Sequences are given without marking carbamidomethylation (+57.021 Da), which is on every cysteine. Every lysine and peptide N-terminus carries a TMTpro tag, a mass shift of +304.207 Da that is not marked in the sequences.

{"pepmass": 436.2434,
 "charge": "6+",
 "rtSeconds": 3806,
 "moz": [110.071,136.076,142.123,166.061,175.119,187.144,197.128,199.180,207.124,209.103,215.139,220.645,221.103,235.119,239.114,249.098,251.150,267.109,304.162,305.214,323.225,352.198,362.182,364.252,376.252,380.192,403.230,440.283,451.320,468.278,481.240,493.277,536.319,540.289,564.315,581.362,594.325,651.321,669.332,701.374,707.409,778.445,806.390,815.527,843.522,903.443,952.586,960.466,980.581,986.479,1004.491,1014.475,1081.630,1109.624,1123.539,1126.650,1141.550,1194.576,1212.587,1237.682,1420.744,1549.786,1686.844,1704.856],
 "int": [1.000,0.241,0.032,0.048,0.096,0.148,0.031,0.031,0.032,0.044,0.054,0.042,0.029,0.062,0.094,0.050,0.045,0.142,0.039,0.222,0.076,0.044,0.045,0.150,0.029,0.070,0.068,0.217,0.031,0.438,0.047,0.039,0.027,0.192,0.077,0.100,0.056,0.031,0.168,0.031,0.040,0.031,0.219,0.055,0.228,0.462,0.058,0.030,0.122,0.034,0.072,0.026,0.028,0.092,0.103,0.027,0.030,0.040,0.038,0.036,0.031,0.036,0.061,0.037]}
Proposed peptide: YILTLHELLAHTPHEHVER [50%]; or YIITLHELLAHTPHEHVER [50%]
Fragment ions, taking the likeliest candidate: 110.071 [imm. H], 903.443 [y7], 468.278 [b1], 136.076 [imm. Y], 305.214 [cleaved tag], 806.390 [y6], 440.283 [a1], 540.289 [y4], 669.332 [y5], 187.144 [int(LT-CO)], 267.109 [int(HE)], 1123.539 [y9-H2O], 581.362 [b2], 175.119 [y1], 239.114 [int(HT)], 1004.491 [y8], 380.192 [int(LHE)], 403.230 [y3], 235.119 [int(PH)], 1686.844 [y14-H2O], 215.139 [int(LT)], 249.098 [int(HE-H2O)], 481.240 [int(TLHE)], 251.150 [int(LH)], 362.182 [int(LHE-H2O)], 209.103 [int(AH)], 352.198 [int(TLH)], 1194.576 [y10-H2O], 493.277 [int(LHEL)], 304.162 [y2], 1212.587 [y10], 1704.856 [y14], 1549.786 [y13-H2O], 986.479 [y8-H2O], 207.124 [int(PH-CO)], 1420.744 [y12-H2O], 651.321 [y5-H2O], 197.128 [int(LT-H2O)], 1141.550 [y9], 221.103 [int(HT-H2O)]

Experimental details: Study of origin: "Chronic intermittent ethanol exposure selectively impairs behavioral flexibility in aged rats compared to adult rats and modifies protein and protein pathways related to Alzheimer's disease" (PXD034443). The sample analysed here came from Rattus norvegicus. Sample conditions: material: hippocampus; time: aged (70 weeks old at start); tmt mix: ethanol gavage and water gavage rats; fraction: 13. Digestion enzyme: trypsin. The data come from Q Exactive HF.